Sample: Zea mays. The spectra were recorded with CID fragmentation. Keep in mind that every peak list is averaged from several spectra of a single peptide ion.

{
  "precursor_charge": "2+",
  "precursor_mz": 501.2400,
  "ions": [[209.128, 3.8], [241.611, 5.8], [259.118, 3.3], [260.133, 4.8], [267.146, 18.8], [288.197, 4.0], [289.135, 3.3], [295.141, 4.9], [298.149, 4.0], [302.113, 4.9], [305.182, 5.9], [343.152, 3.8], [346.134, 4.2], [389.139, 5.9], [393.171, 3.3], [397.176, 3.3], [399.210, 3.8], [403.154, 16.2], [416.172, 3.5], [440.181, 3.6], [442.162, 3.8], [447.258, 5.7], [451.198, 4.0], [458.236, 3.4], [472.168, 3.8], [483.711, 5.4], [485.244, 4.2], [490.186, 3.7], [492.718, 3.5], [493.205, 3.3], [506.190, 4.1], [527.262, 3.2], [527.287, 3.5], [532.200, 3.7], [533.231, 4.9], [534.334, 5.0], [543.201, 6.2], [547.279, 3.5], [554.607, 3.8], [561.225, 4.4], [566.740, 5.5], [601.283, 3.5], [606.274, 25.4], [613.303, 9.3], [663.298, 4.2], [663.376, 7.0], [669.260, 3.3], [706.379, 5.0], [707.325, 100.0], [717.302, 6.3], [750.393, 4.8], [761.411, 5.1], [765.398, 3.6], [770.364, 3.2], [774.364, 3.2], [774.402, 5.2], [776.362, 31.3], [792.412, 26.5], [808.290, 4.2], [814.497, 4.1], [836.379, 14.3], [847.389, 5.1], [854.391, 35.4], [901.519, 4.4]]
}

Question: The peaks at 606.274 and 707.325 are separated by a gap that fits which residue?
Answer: The spacing comes out at 101.051. That corresponds to threonine (T), residue mass 101.048.

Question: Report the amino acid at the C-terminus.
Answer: Lysine (K).

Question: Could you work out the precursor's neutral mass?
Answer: Result 1000.465 Da; calc: (m/z − 1.00728) × 2.

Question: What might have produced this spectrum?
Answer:
  FFTWDSAK (very high)

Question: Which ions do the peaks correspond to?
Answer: 305.182: y3 +SAK; 606.274: y5 +WD; 707.325: y6 +T; 854.391: y7 +F; 295.141: b2 +FF; 836.379: y7-H2O; 267.146: a2; 492.718: precursor-NH3++; 302.113: WD internal; 389.139: WDS internal; 403.154: TWD internal; 490.186: TWDS internal

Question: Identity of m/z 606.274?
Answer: m/z 606.274 is y5: the last 5 residues (WDSAK), charge 1+.

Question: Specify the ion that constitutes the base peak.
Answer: The signal at m/z 707.325 is annotated y6: the last 6 residues (TWDSAK), charge 1+.

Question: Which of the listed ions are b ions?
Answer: b2.